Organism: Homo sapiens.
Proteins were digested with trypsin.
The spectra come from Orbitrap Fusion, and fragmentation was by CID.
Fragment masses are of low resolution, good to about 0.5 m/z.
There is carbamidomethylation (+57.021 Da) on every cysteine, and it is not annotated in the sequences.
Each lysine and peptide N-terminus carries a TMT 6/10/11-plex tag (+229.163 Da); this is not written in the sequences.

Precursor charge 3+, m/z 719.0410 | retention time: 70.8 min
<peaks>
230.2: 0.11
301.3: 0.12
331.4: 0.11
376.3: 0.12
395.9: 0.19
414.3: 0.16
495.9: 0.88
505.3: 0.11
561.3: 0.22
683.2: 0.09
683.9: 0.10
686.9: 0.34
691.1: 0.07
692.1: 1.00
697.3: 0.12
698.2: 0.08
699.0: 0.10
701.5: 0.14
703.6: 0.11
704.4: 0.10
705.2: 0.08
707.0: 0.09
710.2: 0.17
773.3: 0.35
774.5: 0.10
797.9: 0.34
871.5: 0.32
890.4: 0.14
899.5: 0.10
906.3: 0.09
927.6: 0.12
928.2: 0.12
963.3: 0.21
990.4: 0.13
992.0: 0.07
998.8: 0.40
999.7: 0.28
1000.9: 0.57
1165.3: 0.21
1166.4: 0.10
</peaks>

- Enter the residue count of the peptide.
  Residues: 14.

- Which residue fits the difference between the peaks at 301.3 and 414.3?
  Gap of 113.0 observed, consistent with residue mass 113.1 for leucine or isoleucine (L/I).

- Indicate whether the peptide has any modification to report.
  No modifications to list.

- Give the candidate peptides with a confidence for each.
  AIFPDNYDAEEREK
Conf.: 0.99
Could also be: nothing close

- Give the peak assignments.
  - 301.3: b1
- 331.4: y3²⁺
- 376.3: y1
- 395.9: y4²⁺
- 414.3: b2
- 495.9: y6²⁺
- 505.3: y2
- 561.3: b3
- 692.1: y9²⁺
- 773.3: b5
- 797.9: y11²⁺
- 871.5: y12²⁺
- 890.4: b13²⁺
- 928.2: y13²⁺
- 990.4: y6

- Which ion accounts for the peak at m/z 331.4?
  The peak at m/z 331.4 is the ion y3²⁺, which here means the last 3 residues (REK), charge 2+.

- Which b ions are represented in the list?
  b1, b2, b3, b5 and b13.

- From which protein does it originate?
  Inactive ADP-ribosyltransferase ARH2 (ADPRHL1, Q8NDY3), residues 245 to 258.